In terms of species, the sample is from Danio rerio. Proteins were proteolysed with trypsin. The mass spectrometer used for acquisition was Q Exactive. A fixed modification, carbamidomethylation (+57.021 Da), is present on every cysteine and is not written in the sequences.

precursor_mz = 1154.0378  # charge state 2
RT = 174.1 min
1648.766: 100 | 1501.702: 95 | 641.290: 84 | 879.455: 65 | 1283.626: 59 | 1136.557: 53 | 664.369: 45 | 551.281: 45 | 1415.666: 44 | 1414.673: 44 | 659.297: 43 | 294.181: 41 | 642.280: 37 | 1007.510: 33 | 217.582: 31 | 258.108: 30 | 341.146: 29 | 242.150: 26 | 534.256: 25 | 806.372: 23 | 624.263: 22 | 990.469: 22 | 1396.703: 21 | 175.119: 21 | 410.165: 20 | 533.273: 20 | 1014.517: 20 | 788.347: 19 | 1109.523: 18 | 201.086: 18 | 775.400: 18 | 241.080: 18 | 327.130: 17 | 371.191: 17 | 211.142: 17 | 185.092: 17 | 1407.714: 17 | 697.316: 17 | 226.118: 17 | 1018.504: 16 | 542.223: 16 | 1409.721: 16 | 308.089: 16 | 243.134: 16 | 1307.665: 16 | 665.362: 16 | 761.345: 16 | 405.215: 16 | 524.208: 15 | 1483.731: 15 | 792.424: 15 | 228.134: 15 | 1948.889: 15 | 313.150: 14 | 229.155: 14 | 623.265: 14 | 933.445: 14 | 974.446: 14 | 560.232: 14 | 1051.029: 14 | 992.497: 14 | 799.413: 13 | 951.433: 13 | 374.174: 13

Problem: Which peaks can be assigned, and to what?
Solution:
- b2, 201.086
- internal QI, 242.150
- internal EQ, 258.108
- y2, 294.181
- b4-H2O, 341.146
- internal IQE, 371.191
- y3-H2O, 405.215
- y4-H2O, 533.273
- y4-NH3, 534.256
- b6-H2O, 542.223
- y4, 551.281
- b6, 560.232
- b7-H2O, 641.290
- b7-NH3, 642.280
- b7, 659.297
- y5, 664.369
- y6-NH3, 775.400
- b8-H2O, 788.347
- y6, 792.424
- b8, 806.372
- y7, 879.455
- y8, 1007.510
- y9, 1136.557
- y10, 1283.626
- y11, 1414.673
- y11 M+1, 1415.666
- y12, 1501.702
- y13, 1648.766
- y16, 1948.889

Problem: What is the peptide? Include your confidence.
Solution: EAASSNVFSMFEQSQIQEFK (99%)